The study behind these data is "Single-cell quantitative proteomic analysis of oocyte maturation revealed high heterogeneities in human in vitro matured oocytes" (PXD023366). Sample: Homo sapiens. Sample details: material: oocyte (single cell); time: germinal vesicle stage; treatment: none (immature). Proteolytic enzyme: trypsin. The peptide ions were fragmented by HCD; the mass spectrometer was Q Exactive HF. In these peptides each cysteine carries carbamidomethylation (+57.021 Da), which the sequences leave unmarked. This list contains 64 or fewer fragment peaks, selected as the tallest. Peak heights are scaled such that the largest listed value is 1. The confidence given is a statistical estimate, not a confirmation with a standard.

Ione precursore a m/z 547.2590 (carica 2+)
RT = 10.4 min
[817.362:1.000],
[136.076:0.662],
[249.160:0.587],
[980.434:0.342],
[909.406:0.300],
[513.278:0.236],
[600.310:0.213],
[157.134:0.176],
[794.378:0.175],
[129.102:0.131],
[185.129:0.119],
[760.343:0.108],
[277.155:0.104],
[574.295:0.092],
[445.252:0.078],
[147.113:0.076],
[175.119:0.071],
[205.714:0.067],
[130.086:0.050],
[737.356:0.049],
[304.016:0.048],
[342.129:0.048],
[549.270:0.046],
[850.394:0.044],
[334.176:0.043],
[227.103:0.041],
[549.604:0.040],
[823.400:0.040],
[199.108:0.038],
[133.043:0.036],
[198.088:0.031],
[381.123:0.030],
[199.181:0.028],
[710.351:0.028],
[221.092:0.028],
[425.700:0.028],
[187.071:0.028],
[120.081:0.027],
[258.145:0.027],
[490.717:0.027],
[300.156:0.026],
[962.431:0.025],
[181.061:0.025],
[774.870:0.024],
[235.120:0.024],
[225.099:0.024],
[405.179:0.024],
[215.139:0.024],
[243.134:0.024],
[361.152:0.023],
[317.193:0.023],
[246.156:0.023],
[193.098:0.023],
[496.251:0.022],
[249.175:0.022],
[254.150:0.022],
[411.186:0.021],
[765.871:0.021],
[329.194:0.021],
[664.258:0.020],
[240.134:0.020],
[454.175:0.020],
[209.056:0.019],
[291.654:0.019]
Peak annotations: 175.119 [y1 +R]; 329.194 [y3 +GP]; 513.278 [y5 +PS]; 600.310 [y6 +S]; 760.343 [y7 +C]; 817.362 [y8 +G]; 980.434 [y9 +Y]; 490.717 [y9^2+]; 277.155 [b2 +LY]; 334.176 [b3 +G]; 496.251 [y5-NH3]; 291.654 [y6-H2O^2+]; 249.160 [a2]; 193.098 [internal YG-CO]; 221.092 [internal YG]; 381.123 [internal YGC]; 133.043 [immonium C(cam)]; 136.076 [immonium Y]
Putative peptide: LYGCSPSGPR (almost certain, 99%)
Mods: only the fixed ones
Explained intensity: 61%
Cleavages seen: 7 of 9
Protein: Astacin-like metalloendopeptidase (ASTL, Q6HA08)
Species: Homo sapiens
Observed mass: 1092.503 Da